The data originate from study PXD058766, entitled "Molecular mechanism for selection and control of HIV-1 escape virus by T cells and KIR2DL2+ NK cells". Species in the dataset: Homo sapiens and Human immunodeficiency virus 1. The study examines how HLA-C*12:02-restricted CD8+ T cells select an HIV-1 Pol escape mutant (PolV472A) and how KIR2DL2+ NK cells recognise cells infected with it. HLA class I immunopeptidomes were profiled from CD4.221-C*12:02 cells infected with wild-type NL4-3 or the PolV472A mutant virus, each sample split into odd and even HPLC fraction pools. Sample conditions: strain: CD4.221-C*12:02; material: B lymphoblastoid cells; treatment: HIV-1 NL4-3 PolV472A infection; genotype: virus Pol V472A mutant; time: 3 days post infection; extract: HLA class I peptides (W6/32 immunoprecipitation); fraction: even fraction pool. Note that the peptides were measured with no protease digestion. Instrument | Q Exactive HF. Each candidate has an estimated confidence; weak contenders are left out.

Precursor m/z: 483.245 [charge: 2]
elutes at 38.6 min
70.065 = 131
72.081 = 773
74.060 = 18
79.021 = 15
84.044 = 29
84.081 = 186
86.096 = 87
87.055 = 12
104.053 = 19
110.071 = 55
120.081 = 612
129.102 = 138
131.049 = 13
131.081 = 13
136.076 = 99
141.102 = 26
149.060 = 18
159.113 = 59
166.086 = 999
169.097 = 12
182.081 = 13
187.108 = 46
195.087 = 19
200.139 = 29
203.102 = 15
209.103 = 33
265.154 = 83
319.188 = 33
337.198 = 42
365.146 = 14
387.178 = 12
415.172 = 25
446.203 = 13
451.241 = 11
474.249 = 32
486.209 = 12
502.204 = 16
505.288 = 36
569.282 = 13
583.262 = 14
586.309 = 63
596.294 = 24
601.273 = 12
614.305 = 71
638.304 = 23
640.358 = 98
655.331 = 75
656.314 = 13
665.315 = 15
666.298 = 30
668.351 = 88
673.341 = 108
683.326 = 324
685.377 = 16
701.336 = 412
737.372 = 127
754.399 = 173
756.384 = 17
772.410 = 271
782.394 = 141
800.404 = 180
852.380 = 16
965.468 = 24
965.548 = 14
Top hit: KAHGGYSVF 99%
Theoretical neutral mass: 964.4767 Da | From protein: ATP synthase F(1) complex subunit beta, mitochondrial (ATP5F1B, P06576) | Location: 225-233 | Organism: Homo sapiens | Order not fixed by the main ion series: K1-A2
Peak labels: 72.08 (imm V); 84.08 (imm K-17); 110.07 (imm H); 120.08 (imm F); 136.08 (imm Y); 159.11 (int SV-28); 166.09 (y1); 169.10 (int SV-18); 187.11 (int SV); 195.09 (int HG); 200.14 (b2); 209.10 (int AH); 265.15 (y2); 319.19 (b3-18); 337.20 (b3); 365.15 (int GGYS); 415.17 (int HGGY); 451.24 (b5); 586.31 (a6); 596.29 (b6-18); 614.31 (b6); 673.34 (a7); 683.33 (b7-18); 701.34 (b7); 772.41 (a8); 782.39 (b8-18); 800.40 (b8)